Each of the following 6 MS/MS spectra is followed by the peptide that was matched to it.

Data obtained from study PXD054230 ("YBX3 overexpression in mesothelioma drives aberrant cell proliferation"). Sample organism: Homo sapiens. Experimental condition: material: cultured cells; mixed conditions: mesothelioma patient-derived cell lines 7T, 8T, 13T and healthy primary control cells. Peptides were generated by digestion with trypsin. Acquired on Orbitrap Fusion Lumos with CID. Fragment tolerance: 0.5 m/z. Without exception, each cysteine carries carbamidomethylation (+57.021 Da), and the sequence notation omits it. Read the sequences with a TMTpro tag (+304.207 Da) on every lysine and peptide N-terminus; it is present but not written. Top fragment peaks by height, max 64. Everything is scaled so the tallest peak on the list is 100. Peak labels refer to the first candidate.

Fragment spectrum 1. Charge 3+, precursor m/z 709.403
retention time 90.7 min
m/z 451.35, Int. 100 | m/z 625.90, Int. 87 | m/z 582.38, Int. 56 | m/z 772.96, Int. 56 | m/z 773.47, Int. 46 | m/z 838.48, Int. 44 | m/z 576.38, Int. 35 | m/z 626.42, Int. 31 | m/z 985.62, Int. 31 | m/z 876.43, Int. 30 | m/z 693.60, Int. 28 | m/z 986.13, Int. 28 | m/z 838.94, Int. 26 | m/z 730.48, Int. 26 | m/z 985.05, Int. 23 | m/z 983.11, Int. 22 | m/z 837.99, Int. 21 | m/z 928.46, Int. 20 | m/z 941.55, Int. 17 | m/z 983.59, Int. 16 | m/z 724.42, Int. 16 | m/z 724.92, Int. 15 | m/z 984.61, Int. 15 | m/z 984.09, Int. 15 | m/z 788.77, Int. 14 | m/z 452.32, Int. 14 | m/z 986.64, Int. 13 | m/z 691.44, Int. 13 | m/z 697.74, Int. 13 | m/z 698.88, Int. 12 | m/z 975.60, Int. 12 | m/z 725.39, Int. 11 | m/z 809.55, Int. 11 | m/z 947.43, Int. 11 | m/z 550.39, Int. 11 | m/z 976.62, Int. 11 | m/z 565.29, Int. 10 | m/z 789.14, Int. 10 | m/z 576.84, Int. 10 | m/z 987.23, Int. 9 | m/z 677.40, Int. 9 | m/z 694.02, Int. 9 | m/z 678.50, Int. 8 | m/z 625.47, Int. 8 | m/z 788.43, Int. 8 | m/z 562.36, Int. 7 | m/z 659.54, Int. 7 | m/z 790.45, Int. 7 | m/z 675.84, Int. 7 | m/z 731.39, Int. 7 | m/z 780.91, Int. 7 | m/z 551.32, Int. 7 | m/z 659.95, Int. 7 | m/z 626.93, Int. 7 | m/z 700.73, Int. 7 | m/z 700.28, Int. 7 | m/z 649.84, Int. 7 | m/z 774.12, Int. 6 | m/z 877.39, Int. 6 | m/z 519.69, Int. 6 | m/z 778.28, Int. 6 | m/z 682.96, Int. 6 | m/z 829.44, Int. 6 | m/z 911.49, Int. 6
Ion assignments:
451.35	y1
582.38	y2
876.43	y4
975.60	y5
730.48	b4
941.55	b6
576.38	b8^2+
625.90	b9^2+
772.96	b11^2+
838.48	b12^2+
829.44	b12-H2O^2+
452.32	y1 iso1
731.39	b4 iso1
877.39	y4 iso1
Proposed peptide: TPVQPNPIVYMMK
Probability correct: 0.99
Modifications: only the fixed ones
Bonds covered: 6 of 12
Source protein: NADH dehydrogenase [ubiquinone] 1 beta subcomplex subunit 10 (NDUFB10, O96000)
Location: 17-29
Stretches of unproven order: T1-Q4, P5-N6, P7-I8, Y10-M11

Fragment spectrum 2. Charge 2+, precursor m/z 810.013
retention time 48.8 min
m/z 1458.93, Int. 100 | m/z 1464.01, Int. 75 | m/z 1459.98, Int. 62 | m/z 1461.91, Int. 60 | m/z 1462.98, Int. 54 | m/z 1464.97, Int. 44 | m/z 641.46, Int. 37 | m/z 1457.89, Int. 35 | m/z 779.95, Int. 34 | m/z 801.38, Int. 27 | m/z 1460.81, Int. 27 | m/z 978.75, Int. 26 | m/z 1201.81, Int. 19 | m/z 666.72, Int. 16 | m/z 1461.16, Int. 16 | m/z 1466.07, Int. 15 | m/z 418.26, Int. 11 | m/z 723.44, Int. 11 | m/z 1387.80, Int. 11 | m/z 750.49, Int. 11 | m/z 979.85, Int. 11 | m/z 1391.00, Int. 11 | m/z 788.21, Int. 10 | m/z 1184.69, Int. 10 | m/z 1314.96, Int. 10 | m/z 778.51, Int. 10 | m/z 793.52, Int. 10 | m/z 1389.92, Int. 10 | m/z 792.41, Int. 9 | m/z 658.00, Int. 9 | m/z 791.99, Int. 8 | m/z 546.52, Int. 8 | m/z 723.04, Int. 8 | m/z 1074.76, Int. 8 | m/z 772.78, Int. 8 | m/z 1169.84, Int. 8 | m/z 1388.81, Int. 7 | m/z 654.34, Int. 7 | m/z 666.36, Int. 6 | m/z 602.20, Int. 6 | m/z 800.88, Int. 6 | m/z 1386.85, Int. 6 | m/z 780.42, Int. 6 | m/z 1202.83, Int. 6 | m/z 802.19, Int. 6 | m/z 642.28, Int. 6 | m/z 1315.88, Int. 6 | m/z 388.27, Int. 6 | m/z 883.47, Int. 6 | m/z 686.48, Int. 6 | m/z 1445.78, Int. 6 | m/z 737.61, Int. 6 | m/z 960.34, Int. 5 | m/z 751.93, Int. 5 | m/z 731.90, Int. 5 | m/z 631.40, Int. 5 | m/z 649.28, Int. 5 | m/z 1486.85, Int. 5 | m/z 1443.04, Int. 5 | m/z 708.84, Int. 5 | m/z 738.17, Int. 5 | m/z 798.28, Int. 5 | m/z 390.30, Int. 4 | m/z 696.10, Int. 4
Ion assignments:
641.46	y6
1201.81	y8
418.26	b1
546.52	b2
978.75	b3
666.72	b7^2+
1184.69	y8-NH3
1314.96	b7-NH3
390.30	a1
801.38	parent-H2O^2+
642.28	y6 iso1
979.85	b3 iso1
1202.83	y8 iso1
1315.88	b7-NH3 iso1
Proposed peptide: LQKPNAAIR
Probability correct: 0.90
Modifications: only the fixed ones
Bonds covered: 4 of 8
Stretches of unproven order: P4-A7, I8-R9

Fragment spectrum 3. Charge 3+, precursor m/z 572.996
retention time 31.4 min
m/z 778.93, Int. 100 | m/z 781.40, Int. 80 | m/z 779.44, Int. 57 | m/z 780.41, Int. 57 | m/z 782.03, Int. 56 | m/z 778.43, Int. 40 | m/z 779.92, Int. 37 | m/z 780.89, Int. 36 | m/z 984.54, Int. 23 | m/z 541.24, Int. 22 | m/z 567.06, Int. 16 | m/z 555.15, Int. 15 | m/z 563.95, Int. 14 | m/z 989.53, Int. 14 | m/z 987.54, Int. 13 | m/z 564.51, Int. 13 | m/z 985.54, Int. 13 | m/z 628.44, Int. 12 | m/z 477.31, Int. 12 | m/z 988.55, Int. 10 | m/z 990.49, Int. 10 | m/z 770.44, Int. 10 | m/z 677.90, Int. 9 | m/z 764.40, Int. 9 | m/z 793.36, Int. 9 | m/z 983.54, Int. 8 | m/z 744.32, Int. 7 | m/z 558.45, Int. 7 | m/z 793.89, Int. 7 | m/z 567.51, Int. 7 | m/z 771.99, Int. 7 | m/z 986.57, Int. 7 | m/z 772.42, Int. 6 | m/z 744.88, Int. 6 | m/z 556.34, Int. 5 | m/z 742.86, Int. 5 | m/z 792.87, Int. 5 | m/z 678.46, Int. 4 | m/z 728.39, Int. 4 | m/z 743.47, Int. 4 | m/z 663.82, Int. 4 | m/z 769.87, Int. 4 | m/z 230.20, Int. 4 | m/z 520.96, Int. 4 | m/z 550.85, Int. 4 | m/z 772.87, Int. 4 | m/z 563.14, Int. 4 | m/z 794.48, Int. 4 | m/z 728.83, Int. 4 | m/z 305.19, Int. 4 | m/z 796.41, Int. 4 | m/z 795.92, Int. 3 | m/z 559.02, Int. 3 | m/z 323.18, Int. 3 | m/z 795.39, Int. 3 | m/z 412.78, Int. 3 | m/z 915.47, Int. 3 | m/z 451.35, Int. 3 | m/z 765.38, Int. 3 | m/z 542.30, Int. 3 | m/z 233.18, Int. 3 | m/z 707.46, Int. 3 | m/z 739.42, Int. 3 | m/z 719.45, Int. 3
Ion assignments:
764.40	y7
477.31	b3^2+
564.51	b5^2+
628.44	b6^2+
677.90	b7^2+
728.39	b8^2+
771.99	b9^2+
567.06	parent-H2O^3+
765.38	y7 iso1
Proposed peptide: SKESSQVTSR
Probability correct: 0.90
Modifications: only the fixed ones
Bonds covered: 6 of 9
Source protein: Vacuolar protein sorting-associated protein 45 (VPS45, Q9NRW7)
Location: 556-565
Stretches of unproven order: S1-E3

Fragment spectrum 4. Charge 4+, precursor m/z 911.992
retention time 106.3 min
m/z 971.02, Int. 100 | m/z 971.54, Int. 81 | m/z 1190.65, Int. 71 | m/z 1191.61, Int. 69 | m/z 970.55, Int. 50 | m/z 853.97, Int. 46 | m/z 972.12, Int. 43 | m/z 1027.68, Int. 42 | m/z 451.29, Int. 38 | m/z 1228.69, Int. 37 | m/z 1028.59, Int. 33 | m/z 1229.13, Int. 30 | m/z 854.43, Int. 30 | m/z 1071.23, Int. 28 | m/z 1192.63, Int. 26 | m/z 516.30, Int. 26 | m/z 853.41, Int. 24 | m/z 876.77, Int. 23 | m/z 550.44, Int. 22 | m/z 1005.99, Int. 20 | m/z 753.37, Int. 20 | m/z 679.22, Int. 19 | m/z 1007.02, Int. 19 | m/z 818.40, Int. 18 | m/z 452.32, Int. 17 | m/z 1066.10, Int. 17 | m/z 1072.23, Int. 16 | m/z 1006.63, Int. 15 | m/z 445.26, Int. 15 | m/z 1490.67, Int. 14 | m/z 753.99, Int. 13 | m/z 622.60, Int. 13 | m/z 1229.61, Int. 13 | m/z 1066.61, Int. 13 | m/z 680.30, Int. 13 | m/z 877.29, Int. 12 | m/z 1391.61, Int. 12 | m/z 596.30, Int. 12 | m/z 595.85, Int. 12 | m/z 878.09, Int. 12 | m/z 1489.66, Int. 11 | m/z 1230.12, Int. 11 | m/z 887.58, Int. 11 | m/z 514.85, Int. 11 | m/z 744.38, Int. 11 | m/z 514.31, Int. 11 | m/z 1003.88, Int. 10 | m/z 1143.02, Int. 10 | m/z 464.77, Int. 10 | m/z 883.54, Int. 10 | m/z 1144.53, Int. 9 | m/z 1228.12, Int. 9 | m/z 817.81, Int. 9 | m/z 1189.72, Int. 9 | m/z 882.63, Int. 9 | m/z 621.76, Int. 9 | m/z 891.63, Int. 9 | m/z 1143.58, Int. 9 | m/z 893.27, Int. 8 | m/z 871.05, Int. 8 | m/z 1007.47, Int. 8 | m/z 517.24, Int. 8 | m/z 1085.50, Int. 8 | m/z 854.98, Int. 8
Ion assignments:
451.29	y1
550.44	y2
971.02	y14^2+
1144.53	y17^2+
1228.12	y19^2+
744.38	b4
1027.68	b7
1190.65	b8
853.41	b13^2+
1028.59	b7 iso1
Proposed peptide: NVPEIAVYPAFEAPPQYVLPTYEMAVK
Probability correct: 0.90
Modifications: only the fixed ones
Bonds covered: 7 of 26
Source protein: Lysosomal-associated transmembrane protein 4A (LAPTM4A, Q15012)
Location: 194-220
Stretches of unproven order: N1-E4, I5-V7, P9-A10, F11-A13, P14-A25

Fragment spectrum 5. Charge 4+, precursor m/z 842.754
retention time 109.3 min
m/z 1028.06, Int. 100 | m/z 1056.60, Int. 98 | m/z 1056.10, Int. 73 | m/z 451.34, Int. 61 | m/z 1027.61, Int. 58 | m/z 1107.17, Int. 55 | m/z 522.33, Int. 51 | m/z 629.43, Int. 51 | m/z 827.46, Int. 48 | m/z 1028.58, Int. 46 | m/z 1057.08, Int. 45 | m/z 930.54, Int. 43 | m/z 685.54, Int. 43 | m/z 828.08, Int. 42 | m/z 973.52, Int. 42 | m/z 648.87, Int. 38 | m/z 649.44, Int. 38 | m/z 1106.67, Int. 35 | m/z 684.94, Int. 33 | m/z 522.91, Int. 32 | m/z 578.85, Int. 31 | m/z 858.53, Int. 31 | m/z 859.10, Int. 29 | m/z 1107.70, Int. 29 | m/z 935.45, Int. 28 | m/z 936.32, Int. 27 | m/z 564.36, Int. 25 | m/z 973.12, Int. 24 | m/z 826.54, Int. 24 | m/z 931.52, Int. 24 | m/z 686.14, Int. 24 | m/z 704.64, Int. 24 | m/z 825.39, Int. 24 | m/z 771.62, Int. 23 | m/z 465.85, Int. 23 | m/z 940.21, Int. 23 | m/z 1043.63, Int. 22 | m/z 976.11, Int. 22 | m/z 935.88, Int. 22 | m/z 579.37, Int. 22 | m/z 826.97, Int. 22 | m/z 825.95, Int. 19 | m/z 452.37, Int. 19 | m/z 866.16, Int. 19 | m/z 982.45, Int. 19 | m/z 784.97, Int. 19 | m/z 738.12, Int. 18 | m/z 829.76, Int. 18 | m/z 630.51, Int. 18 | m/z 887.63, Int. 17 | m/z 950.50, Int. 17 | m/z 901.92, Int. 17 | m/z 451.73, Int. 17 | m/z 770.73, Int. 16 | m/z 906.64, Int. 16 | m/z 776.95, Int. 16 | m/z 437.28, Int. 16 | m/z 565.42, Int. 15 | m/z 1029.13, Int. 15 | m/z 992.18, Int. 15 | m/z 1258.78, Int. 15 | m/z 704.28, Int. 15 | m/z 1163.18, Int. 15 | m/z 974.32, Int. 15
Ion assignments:
451.34	y1
564.36	y2
684.94	y6^2+
784.97	y8^2+
858.53	y9^2+
1028.06	y12^2+
1056.60	y13^2+
704.64	y13^3+
1106.67	y14^2+
1163.18	y15^2+
930.54	b6
1043.63	b7
770.73	b12^2+
827.46	b13^2+
931.52	b6 iso1
Proposed peptide: IVENLGILTGPQLFSLNKEELK
Probability correct: 0.90
Modifications: only the fixed ones
Bonds covered: 11 of 21
Source protein: Epidermal growth factor receptor kinase substrate 8-like protein 2 (EPS8L2, Q9H6S3)
Location: 646-667
Stretches of unproven order: I1-G6, P11-Q12, S15-L16, N17-E20

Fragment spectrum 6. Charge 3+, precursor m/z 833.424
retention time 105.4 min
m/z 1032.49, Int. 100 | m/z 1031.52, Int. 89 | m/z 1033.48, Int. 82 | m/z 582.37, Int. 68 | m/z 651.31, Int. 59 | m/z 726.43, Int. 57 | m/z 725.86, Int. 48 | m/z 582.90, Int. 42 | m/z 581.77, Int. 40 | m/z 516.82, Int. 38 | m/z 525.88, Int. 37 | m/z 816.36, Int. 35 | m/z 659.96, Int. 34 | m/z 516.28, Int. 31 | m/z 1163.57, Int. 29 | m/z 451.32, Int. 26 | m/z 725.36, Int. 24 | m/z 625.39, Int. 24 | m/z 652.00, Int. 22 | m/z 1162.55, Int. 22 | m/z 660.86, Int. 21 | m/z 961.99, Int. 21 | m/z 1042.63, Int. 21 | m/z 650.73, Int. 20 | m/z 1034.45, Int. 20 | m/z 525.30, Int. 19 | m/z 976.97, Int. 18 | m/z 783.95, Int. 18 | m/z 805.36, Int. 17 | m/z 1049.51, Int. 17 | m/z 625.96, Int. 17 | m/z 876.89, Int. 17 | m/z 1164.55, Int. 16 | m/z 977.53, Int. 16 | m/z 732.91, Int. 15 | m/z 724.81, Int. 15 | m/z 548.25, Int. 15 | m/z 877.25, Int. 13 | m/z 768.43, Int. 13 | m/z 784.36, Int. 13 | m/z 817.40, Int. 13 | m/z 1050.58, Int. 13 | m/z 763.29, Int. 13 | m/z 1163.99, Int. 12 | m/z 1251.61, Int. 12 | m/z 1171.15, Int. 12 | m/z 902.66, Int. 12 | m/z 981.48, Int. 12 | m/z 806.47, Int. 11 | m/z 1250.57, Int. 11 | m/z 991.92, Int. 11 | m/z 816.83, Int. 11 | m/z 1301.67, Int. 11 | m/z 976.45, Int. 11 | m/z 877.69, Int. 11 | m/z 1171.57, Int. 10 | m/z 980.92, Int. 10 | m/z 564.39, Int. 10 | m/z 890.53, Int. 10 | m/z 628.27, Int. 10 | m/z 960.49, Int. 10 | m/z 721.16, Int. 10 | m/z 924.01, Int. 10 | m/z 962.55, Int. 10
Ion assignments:
548.25	y4
1031.52	y8
516.28	y8^2+
961.99	y17^2+
1049.51	b8
1032.49	b17-H2O^2+
581.77	y9^2+ or b9^2+
625.39	y10^2+ or b10^2+
659.96	b11-H2O^2+ or y11-H2O^2+
725.36	y12^2+ or b12-H2O^2+
1162.55	y9 or b9
1050.58	b8 iso1
Proposed peptide: DGVADSTVISSMPCLLMELR
Probability correct: 0.90
Modifications: only the fixed ones
Bonds covered: 4 of 19
Source protein: Protein ARK2N (ARK2N, Q96B23)
Location: 44-63
Stretches of unproven order: D1-V3, A4-V8, I9-M12, P13-L16, M17-R20